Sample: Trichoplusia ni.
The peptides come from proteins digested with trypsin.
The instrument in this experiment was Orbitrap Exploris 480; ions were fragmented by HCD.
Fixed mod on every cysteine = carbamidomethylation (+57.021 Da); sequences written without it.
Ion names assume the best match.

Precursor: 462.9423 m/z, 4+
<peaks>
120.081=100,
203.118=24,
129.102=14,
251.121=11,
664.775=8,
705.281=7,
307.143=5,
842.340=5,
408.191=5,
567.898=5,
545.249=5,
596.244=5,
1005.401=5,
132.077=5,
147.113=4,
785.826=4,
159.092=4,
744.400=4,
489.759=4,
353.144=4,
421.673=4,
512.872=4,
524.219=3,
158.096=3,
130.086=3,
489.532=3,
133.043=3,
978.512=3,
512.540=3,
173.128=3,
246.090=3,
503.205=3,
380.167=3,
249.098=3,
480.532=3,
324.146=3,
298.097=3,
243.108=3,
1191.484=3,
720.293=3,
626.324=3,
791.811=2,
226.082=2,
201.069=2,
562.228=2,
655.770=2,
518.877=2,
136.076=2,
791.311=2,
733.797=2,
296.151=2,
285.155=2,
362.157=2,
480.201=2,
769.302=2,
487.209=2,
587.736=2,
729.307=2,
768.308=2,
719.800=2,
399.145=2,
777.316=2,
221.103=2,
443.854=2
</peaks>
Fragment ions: {"y(1)": 147.11, "y(2)": 307.14, "y(3)": 408.19, "y(4)": 545.25, "y(5)": 705.28, "y(5)++": 353.14, "y(6)": 842.34, "y(6)++": 421.67, "y(7)": 1005.40, "y(7)++": 503.21, "y(8)": 1191.48, "y(8)++": 596.24, "y(9)++": 664.78, "y(11)++": 785.83, "y(11)+++": 524.22, "y(12)+++": 567.90, "y(1)-H2O": 129.10, "y(1)-NH3": 130.09, "y(8)-NH3++": 587.74, "y(9)-H2O++": 655.77, "y(10)-H2O++": 719.80, "y(10)-NH3++": 720.29, "y(11)-NH3++": 777.32, "a(2)": 251.12, "int(NQ)": 243.11, "int(MN)": 246.09, "int(HW-CO)": 296.15, "int(HC)": 298.10, "int(HW)": 324.15, "int(NQH)": 380.17, "int(CHT)": 399.15, "int(HWY)": 487.21, "immonium F": 120.08, "immonium C(cam)": 133.04, "immonium Y": 136.08, "immonium W": 159.09}
Possible sequences:
1. FMNQHWYHCHTCK, probability 0.99
Precursor error: -2.3 ppm
Matched intensity: 72%
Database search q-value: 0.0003
Protein: Protein purity of essence (LOC113494523, A0A7E5VK81)
Location: 1751-1763
Measured neutral mass: 1847.740 Da
Specificity: one end was not made by the enzyme
Order taken from the database: N3-Q4